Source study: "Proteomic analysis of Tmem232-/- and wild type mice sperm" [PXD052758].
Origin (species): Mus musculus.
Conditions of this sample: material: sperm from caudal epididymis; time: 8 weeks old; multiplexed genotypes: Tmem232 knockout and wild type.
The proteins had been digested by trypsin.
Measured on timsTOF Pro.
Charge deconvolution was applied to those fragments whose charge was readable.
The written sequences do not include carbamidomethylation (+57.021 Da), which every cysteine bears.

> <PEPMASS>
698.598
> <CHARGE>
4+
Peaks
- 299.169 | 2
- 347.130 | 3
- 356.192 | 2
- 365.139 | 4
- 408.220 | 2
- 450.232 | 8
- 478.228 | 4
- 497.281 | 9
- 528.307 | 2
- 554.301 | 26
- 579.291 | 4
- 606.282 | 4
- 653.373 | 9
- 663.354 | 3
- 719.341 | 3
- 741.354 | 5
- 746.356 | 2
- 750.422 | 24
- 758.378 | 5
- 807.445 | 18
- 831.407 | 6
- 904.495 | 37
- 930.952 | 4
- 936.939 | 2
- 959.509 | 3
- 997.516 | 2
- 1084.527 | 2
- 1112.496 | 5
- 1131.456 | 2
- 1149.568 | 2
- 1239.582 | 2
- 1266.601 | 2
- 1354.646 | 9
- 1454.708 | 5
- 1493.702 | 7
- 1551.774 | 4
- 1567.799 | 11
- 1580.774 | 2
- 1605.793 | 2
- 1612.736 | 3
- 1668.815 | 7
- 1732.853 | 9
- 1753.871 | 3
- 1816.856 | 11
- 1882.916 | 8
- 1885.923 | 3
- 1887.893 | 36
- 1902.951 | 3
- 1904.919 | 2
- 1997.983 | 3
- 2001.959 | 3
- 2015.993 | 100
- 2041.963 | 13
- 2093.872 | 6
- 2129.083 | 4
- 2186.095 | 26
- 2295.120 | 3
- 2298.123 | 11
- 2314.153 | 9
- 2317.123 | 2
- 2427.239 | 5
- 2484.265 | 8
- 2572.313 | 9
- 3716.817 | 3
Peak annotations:
* 347.130 = b4-18
* 356.192 = int. GLQG
* 365.139 = b4
* 478.228 = b5
* 497.281 = y5
* 554.301 = y6
* 606.282 = b6
* 653.373 = y7
* 750.422 = y8
* 758.378 = b8-18
* 807.445 = y9
* 904.495 = y10
* 1084.527 = y24-18^2+
* 1816.856 = b19
* 1887.893 = b20
* 1997.983 = y22-18
* 2015.993 = y22
* 2041.963 = b22
* 2129.083 = y23
* 2186.095 = y24
* 2295.120 = b25
* 2314.153 = y25
* 2427.239 = y26
* 2484.265 = y27
Proposed sequence: GYSGLQGLPGLAGLHGDQGAPGPVGPAGPR and a potassium ion in place of a proton (+37.956 Da), position not fixed by the fragments (prob. 0.40) or something else (prob. 0.60)